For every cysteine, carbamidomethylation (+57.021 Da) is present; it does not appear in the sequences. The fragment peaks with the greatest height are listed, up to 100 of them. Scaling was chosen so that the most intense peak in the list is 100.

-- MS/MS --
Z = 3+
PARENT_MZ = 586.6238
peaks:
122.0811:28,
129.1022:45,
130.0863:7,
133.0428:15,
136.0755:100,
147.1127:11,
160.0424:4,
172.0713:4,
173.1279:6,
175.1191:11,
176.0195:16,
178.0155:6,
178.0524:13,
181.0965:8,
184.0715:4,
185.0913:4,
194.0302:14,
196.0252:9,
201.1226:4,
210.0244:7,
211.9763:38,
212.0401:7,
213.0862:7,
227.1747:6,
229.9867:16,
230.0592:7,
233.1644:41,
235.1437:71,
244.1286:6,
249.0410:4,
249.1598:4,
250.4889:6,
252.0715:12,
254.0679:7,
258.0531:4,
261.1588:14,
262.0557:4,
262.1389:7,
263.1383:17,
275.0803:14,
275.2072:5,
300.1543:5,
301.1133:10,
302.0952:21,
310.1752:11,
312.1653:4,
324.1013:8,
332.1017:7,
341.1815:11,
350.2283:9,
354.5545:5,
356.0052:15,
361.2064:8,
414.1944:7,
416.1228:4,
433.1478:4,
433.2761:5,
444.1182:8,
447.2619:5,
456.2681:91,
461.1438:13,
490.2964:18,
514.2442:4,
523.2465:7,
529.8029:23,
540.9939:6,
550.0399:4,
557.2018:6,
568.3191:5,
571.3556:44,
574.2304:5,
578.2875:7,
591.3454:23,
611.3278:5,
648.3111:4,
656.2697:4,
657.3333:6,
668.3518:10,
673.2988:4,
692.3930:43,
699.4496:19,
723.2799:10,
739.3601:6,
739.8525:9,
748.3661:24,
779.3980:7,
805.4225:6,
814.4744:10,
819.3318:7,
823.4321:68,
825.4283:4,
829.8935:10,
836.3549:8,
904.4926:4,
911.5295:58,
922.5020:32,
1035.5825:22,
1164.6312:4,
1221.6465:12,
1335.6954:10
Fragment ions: 129.1022 y1-H2O | 130.0863 y1-NH3 | 133.0428 C(cam) immonium | 136.0755 Y immonium | 147.1127 y1 | 235.1437 a2 | 263.1383 b2 | 275.2072 y2 | 300.1543 internal GEL | 301.1133 internal NGE | 332.1017 internal CNG | 414.1944 internal NGEL | 433.2761 y4 | 461.1438 internal CNGE | 490.2964 y5 | 591.3454 y6 | 611.3278 y12^2+ | 668.3518 y13^2+ | 692.3930 y7 | 723.2799 b6 | 739.3601 y14-H2O^2+ | 739.8525 y14-NH3^2+ | 748.3661 y14^2+ | 805.4225 y8-H2O | 819.3318 b7-NH3 | 823.4321 y8 | 829.8935 y15^2+ | 836.3549 b7 | 904.4926 y9-H2O | 922.5020 y9 | 1035.5825 y10 | 1164.6312 y11 | 1221.6465 y12 | 1335.6954 y13
Call: VYCNGELVMTTGGTKK
Confidence: 99%
PTMs: only the fixed ones
Elemental formula: C74H124N20O25S2
Monoisotopic mass: 1756.8488 Da
Mass error: +0.4 ppm
Share of listed intensity explained: 46%
From protein: Large ribosomal subunit protein bL31c (RPL31, Q9FWS4)
Residues: 63-78
Species: Arabidopsis thaliana
Precursor neutral mass: 1756.850 Da
Order not shown by the fragments: G13-T14

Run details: The biological source of the sample is Arabidopsis thaliana. Spectra from Q Exactive.